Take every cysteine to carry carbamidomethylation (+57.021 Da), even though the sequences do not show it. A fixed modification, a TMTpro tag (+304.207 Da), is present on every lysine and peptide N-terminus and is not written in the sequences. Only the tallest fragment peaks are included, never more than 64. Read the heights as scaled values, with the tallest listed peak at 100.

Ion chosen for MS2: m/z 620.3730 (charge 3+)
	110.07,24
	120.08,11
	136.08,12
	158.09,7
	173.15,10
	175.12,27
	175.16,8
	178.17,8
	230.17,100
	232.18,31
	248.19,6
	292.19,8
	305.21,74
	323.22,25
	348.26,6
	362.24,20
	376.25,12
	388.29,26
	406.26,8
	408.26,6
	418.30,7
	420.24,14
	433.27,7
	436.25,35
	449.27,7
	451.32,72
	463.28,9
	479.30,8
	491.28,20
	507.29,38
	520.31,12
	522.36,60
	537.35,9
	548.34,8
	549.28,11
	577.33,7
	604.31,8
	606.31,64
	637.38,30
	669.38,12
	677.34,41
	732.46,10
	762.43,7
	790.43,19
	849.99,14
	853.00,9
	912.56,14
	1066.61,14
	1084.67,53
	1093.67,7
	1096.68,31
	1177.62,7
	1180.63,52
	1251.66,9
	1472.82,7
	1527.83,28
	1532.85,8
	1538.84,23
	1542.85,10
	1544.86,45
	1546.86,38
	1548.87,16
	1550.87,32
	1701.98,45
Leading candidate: GEN[Deamidated]ALKDAK
How sure: firm
Formula: C63[13C]21H142N14[15N]6O25
Monoisotopic mass: 1858.0982 Da
Share of listed intensity explained: 31%
Cleavages seen: 8 of 8
Source protein: Keratin, type II cytoskeletal 1 (KRT1, P04264)
Protein's organism: Homo sapiens
Precursor neutral mass: 1858.097 Da
Peaks accounted for: whole tag at 305.21 | b1 at 362.24 | y1 at 451.32 | a2 at 463.28 | b2 at 491.28 | y2 at 522.36 | b3 at 606.31 | y3 at 637.38 | b7^2 at 669.38 | b4 at 677.34 | internal N[Deamidated]ALK at 732.46 | a5 at 762.43 | b5 at 790.43

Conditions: Taxonomy: Mus musculus. The sample: material: chondrocytes; extract: total protein (unenriched); fraction: 01. Digestion of the proteins employed trypsin. Instrument for these spectra: Orbitrap Fusion Lumos.